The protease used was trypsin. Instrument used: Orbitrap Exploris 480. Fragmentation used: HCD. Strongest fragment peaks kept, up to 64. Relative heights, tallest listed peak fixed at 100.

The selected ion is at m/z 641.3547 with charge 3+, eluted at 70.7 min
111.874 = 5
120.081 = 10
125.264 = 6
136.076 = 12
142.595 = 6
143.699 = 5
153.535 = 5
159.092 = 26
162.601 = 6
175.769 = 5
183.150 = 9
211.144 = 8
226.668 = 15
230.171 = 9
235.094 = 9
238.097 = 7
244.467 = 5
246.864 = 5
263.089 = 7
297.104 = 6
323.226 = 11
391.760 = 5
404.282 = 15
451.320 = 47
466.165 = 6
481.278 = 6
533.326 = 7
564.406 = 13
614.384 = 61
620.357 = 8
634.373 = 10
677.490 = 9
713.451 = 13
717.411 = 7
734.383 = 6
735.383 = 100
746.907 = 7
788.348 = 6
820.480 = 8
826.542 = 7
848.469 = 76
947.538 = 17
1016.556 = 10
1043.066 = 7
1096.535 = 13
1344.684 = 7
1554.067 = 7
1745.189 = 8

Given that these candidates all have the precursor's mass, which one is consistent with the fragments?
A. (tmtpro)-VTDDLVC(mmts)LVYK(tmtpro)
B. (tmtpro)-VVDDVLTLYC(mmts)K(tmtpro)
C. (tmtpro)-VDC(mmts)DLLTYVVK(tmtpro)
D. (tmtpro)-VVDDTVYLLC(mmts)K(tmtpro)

A ((tmtpro)-VTDDLVC(mmts)LVYK(tmtpro)). For the b and y ions, the match counts are 10 for A, 2 for B, 2 for C and 2 for D.

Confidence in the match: 99%
Ion assignments:
ion	m/z
imm. Y	136.076
internal C(mmts)L-CO	235.094
internal C(mmts)L	263.089
b1	404.282
y1	451.320
y2	614.384
b3	620.357
y3	713.451
b4	735.383
y4	826.542
b5	848.469
b6	947.538
b7	1096.535